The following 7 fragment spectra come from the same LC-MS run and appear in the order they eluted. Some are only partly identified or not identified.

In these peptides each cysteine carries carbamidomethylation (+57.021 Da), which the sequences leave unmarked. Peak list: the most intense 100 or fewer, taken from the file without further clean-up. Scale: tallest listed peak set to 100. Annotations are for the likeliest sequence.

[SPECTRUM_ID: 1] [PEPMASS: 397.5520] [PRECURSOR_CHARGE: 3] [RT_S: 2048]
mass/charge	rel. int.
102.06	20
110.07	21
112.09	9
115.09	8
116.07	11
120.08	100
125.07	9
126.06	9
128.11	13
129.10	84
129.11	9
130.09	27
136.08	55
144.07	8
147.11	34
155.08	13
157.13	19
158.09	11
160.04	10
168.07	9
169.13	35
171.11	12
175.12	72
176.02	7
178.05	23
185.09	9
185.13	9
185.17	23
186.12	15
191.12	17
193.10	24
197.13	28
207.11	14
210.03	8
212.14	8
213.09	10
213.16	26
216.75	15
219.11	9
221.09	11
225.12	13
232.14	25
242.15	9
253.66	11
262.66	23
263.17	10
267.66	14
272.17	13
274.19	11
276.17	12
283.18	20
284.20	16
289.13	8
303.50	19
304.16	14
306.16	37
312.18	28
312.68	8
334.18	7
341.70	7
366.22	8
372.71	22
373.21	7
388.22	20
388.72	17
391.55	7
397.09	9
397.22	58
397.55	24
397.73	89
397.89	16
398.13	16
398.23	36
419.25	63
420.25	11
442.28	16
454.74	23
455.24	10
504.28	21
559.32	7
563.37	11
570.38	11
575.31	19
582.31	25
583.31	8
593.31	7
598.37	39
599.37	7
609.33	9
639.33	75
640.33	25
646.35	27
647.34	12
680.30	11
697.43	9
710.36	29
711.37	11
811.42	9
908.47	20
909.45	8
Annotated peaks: 175.12: y1 +R, 306.16: y2 +M, 419.25: y3 +L, 582.31: y4 +Y, 639.33: y5 +G, 710.36: y6 +A, 811.42: y7 +T, 908.47: y8 +P, 454.74: y8++, 155.08: b2 +PG, 283.18: b3 +K, 609.33: b7, 158.09: y1-NH3, 289.13: y2-NH3, 232.14: b5-H2O++, 267.66: b6-H2O++, 391.55: p-H2O+++, 397.55: p+++, 112.09: imm R-NH3, 129.11: imm R, 136.08: imm Y, 397.89: p+++ isotope, 420.25: y3 isotope, 455.24: y8++ isotope, 640.33: y5 isotope
Rank 1: PGKPTAGYLMR, probability 0.99
Mods: none
Error: +5.4 ppm
Matched intensity: 31%
Backbone bonds with an ion: 9 of 10
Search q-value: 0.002
Protein match: Protein translocase subunit SecY (secY, A0ABT6T9B1)
Neutral mass: 1189.634 Da

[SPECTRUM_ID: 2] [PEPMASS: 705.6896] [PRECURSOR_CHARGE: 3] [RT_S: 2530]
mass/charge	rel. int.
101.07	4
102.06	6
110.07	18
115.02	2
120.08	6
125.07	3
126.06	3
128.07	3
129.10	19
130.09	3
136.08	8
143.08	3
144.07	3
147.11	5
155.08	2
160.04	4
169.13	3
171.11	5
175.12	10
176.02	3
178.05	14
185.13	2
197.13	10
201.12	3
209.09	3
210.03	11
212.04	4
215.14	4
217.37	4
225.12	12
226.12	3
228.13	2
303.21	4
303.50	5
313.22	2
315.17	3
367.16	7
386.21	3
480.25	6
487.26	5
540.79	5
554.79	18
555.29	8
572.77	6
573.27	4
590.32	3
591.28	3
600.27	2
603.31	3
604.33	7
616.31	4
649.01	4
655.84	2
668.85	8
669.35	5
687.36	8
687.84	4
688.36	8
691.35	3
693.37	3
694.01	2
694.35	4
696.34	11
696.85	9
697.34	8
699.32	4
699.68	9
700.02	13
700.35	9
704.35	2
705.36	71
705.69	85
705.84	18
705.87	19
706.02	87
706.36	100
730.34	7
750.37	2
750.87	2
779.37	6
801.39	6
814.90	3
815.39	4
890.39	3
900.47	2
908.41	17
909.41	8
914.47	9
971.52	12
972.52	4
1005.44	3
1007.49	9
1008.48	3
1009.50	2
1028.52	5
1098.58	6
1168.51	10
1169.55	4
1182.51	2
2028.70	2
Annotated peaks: 175.12: y1 +R, 386.21: y3 +PN, 487.26: y4 +T, 616.31: y5 +E, 779.37: y6 +Y, 908.41: y7 +E, 1007.49: y8 +V, 572.77: y9++ +H, 900.47: b8, 971.52: b9 +A, 554.79: b10++ +H, 604.33: b11++ +V, 668.85: b12++ +E, 750.37: b13++ +Y, 814.90: b14++ +E, 890.39: y7-H2O, 480.25: b4-H2O, 144.07: a1, 699.68: p-H2O+++, 700.02: p-NH3+++, 705.69: p+++, 102.06: imm E, 110.07: imm H, 136.08: imm Y, 555.29: b10++ isotope, 573.27: y9++ isotope, 669.35: b12++ isotope, 700.35: p-NH3+++ isotope, 706.02: p+++ isotope, 706.36: p+++ 2nd isotope, 750.87: b13++ isotope, 815.39: b14++ isotope, 909.41: y7 isotope, 972.52: b9 isotope, 1008.48: y8 isotope
Rank 1: [Acetyl]-ERGITISTAHVEYETPNR, probability 0.70; anything else, probability 0.30
Neutral mass: 2114.047 Da

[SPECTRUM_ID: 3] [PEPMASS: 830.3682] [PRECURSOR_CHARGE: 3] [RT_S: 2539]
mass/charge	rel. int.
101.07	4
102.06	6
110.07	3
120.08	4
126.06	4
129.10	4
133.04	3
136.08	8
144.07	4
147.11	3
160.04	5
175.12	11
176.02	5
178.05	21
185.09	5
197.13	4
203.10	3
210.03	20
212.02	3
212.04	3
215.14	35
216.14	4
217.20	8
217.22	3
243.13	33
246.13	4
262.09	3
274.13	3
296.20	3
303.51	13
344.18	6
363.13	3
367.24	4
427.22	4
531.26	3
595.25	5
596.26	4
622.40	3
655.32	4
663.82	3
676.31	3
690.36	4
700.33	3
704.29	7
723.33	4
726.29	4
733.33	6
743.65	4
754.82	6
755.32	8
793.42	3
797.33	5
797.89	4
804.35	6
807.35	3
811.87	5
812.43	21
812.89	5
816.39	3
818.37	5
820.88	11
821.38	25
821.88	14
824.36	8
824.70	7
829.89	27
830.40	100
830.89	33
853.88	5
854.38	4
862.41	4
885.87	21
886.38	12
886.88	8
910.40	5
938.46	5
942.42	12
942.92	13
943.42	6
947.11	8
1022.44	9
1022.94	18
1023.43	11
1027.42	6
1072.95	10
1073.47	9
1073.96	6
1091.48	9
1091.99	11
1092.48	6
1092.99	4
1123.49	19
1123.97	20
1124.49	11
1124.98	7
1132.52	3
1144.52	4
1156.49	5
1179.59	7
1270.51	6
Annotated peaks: 175.12: y1 +R, 595.25: y5, 726.29: y6 +M, 797.33: y7 +A, 1027.42: y9 +TE, 1270.51: y11 +DQ, 704.29: y12++ +H, 754.82: y13++ +T, 804.35: y14++ +V, 885.87: y15++ +Y, 942.42: y16++ +I, 1022.44: y17++ +C, 1072.95: y18++ +T, 1123.49: y19++ +T, 243.13: b2 +LE, 344.18: b3 +T, 531.26: y5-CH4SO, 733.33: y7-CH4SO, 853.88: y15-CH4SO++, 427.22: b4-H2O, 700.33: b6-H2O, 1091.48: b19-NH3++, 215.14: a2, 824.36: p-NH3+++, 101.07: imm Q, 102.06: imm E, 110.07: imm H, 133.04: imm C(cam), 136.08: imm Y, 216.14: a2 isotope, 755.32: y13++ isotope, 824.70: p-NH3+++ isotope, 854.38: y15-CH4SO++ isotope, 886.38: y15++ isotope, 886.88: y15++ 2nd isotope, 942.92: y16++ isotope, 943.42: y16++ 2nd isotope, 1022.94: y17++ isotope, 1023.43: y17++ 2nd isotope, 1091.99: b19-NH3++ isotope, 1092.48: b19-NH3++ 2nd isotope
Rank 1: LETTCIYVTHDQTEAMTM[Oxidation]GDR isolated at M+1, probability 0.95
Mods: oxidation on M18
Matched intensity: 42%
Backbone bonds with an ion: 14 of 20
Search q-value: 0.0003
Neutral mass: 2488.083 Da (M+1 peak)

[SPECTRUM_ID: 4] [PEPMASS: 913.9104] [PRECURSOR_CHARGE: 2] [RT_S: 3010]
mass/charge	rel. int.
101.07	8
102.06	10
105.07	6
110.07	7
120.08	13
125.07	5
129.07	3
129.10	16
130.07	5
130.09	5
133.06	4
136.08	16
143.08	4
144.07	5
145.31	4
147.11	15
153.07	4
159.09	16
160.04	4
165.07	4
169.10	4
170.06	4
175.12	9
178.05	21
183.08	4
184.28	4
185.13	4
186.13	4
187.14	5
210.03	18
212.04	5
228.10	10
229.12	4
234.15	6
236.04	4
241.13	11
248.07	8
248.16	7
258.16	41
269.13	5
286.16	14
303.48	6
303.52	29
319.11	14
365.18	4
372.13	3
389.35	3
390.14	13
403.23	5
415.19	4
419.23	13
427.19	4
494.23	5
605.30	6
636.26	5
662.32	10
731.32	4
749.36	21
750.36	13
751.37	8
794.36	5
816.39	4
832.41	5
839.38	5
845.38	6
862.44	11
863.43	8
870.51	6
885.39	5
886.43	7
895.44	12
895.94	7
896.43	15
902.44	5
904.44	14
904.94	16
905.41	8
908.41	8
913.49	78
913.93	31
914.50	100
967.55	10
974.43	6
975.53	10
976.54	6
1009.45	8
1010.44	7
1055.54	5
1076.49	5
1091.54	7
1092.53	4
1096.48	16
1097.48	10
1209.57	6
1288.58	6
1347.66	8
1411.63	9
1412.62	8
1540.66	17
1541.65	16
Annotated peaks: 147.11: y1 +K, 234.15: y2 +S, 365.18: y3 +M, 494.23: y4 +E, 794.36: y6 +NW, 908.41: y7 +N, 1009.45: y8 +T, 1096.48: y9 +S, 1209.57: y10 +L, 1411.63: y12 +SD, 1540.66: y13 +E, 286.16: b2 +WV, 415.19: b3 +E, 129.10: y1-H2O, 130.09: y1-NH3, 258.16: a2, 102.06: imm E, 159.09: imm W, 1097.48: y9 isotope, 1541.65: y13 isotope
Rank 1: WVESDLSTNNWEMSK isolated at M+1, probability 0.99
Mods: none
Matched intensity: 23%
Backbone bonds with an ion: 11 of 14
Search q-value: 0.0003
Protein match: Extracellular solute-binding protein (KB449_17000, A0ABT6TLI8)
Neutral mass: 1825.806 Da (M+1 peak)

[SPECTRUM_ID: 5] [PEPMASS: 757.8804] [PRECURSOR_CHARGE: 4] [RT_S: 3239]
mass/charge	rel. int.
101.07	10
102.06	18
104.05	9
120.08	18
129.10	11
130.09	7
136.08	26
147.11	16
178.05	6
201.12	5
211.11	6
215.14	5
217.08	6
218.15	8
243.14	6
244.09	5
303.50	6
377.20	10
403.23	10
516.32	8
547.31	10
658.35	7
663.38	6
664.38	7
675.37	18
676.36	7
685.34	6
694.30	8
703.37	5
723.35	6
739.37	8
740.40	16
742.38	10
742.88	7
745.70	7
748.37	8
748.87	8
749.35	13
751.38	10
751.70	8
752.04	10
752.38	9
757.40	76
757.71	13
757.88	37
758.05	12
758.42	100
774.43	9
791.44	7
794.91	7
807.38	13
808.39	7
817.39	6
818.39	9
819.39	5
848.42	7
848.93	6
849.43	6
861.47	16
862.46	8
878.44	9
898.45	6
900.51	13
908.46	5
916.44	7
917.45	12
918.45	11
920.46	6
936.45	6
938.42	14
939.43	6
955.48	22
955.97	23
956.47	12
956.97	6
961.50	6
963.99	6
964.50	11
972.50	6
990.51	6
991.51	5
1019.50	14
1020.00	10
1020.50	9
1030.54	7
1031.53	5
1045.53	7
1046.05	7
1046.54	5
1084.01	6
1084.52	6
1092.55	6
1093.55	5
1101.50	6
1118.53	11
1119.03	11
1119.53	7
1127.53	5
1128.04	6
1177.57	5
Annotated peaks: 147.11: y1 +K, 377.20: y3 +TE, 547.31: y5 +AV, 675.37: y6 +Q, 774.43: y7 +V, 861.47: y8 +S, 990.51: y9 +E, 963.99: y17++, 1045.53: y18++ +Y, 694.30: b5, 807.38: b6 +L, 938.42: b7 +M, 1101.50: b8 +Y, 742.38: b11++ +IIR, 848.42: b13++ +PD, 955.48: b15++ +VD, 1019.50: b16++ +Q, 1084.01: b17++ +E, 1127.53: b18++ +S, 752.04: b18+++, 129.10: y1-H2O, 130.09: y1-NH3, 658.35: y6-NH3, 972.50: y9-H2O, 898.45: y16-H2O++, 1118.53: b18-H2O++, 101.07: imm Q, 102.06: imm E, 104.05: imm M, 136.08: imm Y, 742.88: b11++ isotope, 752.38: b18+++ isotope, 808.39: b6 isotope, 939.43: b7 isotope, 955.97: b15++ isotope, 956.47: b15++ 2nd isotope, 956.97: b15++ 3rd isotope, 991.51: y9 isotope, 1020.00: b16++ isotope, 1020.50: b16++ 2nd isotope, 1084.52: b17++ isotope, 1119.03: b18-H2O++ isotope, 1119.53: b18-H2O++ 2nd isotope, 1128.04: b18++ isotope
Rank 1: MRNYELMYIIRPDVDQESVQAVTEK isolated at M+1, probability 0.98
Mods: none
Matched intensity: 42%
Backbone bonds with an ion: 14 of 24
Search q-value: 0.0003
Protein match: Small ribosomal subunit protein bS6 (rpsF, A0ABT6TRK2)
Neutral mass: 3027.492 Da (M+1 peak)

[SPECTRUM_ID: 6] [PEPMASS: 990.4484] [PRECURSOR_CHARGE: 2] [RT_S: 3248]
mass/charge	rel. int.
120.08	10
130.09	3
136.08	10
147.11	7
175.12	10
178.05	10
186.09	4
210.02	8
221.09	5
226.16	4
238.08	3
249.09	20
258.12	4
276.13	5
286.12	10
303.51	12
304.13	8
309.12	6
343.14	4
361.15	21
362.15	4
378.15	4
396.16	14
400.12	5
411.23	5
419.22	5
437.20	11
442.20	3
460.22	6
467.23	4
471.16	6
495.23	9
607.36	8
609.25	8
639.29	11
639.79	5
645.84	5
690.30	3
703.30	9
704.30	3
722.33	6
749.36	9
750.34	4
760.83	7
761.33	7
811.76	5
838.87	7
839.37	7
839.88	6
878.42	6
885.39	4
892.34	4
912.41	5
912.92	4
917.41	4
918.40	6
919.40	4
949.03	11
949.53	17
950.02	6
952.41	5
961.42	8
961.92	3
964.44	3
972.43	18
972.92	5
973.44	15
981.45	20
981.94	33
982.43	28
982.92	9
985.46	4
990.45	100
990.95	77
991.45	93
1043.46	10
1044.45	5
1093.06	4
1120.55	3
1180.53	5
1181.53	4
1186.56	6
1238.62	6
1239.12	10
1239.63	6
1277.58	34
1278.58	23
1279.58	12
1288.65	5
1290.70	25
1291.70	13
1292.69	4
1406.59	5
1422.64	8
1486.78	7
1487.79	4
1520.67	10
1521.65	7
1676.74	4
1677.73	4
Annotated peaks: 175.12: y1 +R, 437.20: y3 +MM, 609.25: y5 +GD, 722.33: y6 +L, 885.39: y7 +Y, 972.43: y8 +S, 1043.46: y9 +A, 1180.53: y10 +H, 1277.58: y11 +P, 639.29: y11++, 1406.59: y12 +E, 1520.67: y13 +N, 760.83: y13++, 1676.74: y15 +GV, 838.87: y15++, 912.41: y16++ +F, 304.13: b2 +[Acetyl]-NF, 361.15: b3 +G, 460.22: b4 +V, 703.30: b6 +NE, 286.12: b2-H2O, 343.14: b3-H2O, 442.20: b4-H2O, 276.13: a2, 981.45: p-H2O++, 981.94: p-NH3++, 120.08: imm F, 136.08: imm Y, 362.15: b3 isotope, 639.79: y11++ isotope, 761.33: y13++ isotope, 839.37: y15++ isotope, 839.88: y15++ 2nd isotope, 912.92: y16++ isotope, 973.44: y8 isotope, 982.43: p-NH3++ isotope, 1181.53: y10 isotope, 1278.58: y11 isotope, 1279.58: y11 2nd isotope
Rank 1: [Acetyl]-NFGVNEPHASYLGDMMR, probability 0.80; anything else, probability 0.20
Neutral mass: 1978.882 Da

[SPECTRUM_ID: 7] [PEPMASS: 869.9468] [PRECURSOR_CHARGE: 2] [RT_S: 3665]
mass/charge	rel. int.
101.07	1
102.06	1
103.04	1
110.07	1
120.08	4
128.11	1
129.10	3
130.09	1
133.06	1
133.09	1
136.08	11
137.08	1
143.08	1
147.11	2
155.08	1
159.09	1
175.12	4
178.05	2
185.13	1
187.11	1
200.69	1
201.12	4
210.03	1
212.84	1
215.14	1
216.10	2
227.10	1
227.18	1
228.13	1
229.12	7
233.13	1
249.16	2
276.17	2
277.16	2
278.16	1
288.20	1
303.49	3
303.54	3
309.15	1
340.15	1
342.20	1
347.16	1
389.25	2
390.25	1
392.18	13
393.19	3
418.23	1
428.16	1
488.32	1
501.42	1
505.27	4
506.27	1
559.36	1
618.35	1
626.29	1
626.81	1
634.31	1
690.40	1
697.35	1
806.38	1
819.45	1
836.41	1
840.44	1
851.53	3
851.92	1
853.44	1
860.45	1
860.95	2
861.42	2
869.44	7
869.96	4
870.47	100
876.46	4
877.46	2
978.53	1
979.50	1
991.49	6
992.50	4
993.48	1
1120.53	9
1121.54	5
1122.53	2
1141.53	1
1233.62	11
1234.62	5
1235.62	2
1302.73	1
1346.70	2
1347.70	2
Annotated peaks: 175.12: y1 +R, 276.17: y2 +T, 389.25: y3 +L, 488.32: y4 +V, 559.36: y5 +A, 690.40: y6 +M, 819.45: y7 +E, 876.46: y8 +G, 991.49: y9 +D, 1120.53: y10 +E, 1233.62: y11 +L, 1346.70: y12 +I, 229.12: b2 +DI, 392.18: b3 +Y, 505.27: b4 +I, 618.35: b5 +L, 201.12: a2, 860.45: p-H2O++, 869.44: p++, 215.14: internal LT, 227.18: internal IL, 249.16: internal IY-CO, 277.16: internal IY, 102.06: imm E, 136.08: imm Y, 137.08: imm Y isotope, 278.16: internal IY isotope, 393.19: b3 isotope, 506.27: b4 isotope, 860.95: p-H2O++ isotope, 877.46: y8 isotope, 992.50: y9 isotope, 1121.54: y10 isotope, 1234.62: y11 isotope, 1235.62: y11 2nd isotope, 1347.70: y12 isotope
Rank 1: DIYILEDGEMAVLTR isolated at M+1, probability 0.99
Mods: none
Matched intensity: 43%
Backbone bonds with an ion: 13 of 14
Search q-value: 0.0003
Protein match: Glutamine--fructose-6-phosphate aminotransferase [isomerizing] (glmS, A0ABT6T9G9)
Neutral mass: 1737.879 Da (M+1 peak)

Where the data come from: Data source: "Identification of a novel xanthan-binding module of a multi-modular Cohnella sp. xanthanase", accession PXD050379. The origin of the sample is Cohnella sp. Sample details: strain: 56 VKM B-36720; genome: JAZDQE000000000; material: culture supernatant (secretome); extract: in-gel tryptic digest. The proteins underwent trypsin digestion. Spectra were acquired by HCD fragmentation; the instrument was Q Exactive HF.